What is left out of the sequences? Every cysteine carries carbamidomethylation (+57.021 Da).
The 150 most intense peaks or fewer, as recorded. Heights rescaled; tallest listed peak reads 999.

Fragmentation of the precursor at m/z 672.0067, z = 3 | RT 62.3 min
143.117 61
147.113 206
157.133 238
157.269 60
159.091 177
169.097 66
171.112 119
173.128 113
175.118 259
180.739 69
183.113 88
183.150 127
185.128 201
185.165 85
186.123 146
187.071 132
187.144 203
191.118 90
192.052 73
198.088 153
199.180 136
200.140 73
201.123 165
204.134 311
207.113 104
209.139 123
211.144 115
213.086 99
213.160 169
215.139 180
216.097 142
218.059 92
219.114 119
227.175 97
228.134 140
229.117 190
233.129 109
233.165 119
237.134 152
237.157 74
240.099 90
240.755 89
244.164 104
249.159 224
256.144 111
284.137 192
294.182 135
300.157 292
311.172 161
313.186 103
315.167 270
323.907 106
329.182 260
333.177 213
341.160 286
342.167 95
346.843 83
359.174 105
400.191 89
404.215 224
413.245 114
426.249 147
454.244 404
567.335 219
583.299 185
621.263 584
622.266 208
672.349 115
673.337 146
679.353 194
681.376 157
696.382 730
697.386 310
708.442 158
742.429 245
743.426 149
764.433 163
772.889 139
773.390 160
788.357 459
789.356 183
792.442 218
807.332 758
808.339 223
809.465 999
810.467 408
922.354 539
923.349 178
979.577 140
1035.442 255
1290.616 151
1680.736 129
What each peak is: y1 147.113 | immonium W 159.091 | y2-H2O 186.123 | y2 204.134 | internal ALD 300.157 | y3-H2O 315.167 | y3 333.177 | internal PWG 341.160 | internal PWG iso1 342.167 | y4 404.215 | internal PWGL 454.244 | b5 583.299 | y6 621.263 | y6 iso1 622.266 | b6-NH3 679.353 | b6 696.382 | b6 iso1 697.386 | b7-NH3 792.442 | y8 807.332 | y8 iso1 808.339 | b7 809.465 | b7 iso1 810.467 | y9 922.354 | y9 iso1 923.349 | b9 979.577 | y10 1035.442
Top hit: KNPWGLIVALDGEGCAEGK
How sure: near certain, 99%
Next best: n/a
PTMs: only the fixed ones; Formula: C88H140N24O28S; Precursor error: -0.3 ppm; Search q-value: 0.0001; Source protein: alpha-glucosidase (MMYC01_206662, A0A175VX48); Protein's organism: Madurella mycetomatis

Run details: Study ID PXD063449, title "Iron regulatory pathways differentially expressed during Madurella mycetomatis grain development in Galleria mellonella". The sample originates from Madurella mycetomatis. Conditions of this sample: strain: MM55; material: mycelia; treatment: iron limitation; time: 7 days; medium: iron-deplete yeast nitrogen base with glucose and glutamine, pH 6.5; extract: SDS lysate, FASP tryptic digest. Digest: trypsin. Fragmentation by HCD; spectra measured on Q Exactive.